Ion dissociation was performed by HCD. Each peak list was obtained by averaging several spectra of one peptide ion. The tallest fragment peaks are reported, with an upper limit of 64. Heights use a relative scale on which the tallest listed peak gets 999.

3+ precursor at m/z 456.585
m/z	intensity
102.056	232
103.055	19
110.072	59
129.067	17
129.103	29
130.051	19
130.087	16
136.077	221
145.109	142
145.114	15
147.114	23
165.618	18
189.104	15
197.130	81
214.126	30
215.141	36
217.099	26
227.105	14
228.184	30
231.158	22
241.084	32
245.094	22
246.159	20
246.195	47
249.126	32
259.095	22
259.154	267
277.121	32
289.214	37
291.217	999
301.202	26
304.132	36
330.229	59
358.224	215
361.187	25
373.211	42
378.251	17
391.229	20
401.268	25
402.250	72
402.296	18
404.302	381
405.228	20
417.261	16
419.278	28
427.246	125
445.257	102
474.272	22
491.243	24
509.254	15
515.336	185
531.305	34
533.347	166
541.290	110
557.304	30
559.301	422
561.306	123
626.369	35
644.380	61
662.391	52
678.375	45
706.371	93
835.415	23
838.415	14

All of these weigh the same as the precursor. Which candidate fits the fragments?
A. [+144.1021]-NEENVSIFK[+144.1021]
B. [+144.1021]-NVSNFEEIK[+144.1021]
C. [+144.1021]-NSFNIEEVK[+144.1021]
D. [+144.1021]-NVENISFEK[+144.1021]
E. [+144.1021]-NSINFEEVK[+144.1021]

B, peptide [+144.1021]-NVSNFEEIK[+144.1021].

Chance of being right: 99%
Peaks accounted for:
291.217 → y1
404.302 → y2
533.347 → y3
662.391 → y4
259.154 → b1
358.224 → b2
445.257 → b3
559.301 → b4
706.371 → b5
835.415 → b6
515.336 → y3-H2O
644.380 → y4-H2O
427.246 → b3-H2O
541.290 → b4-H2O
231.158 → a1
330.229 → a2
417.261 → a3
531.305 → a4
678.375 → a5
241.084 → EE-H2O internal
249.126 → FE-CO internal
259.095 → EE internal
277.121 → FE internal
102.056 → imm E
145.109 → whole tag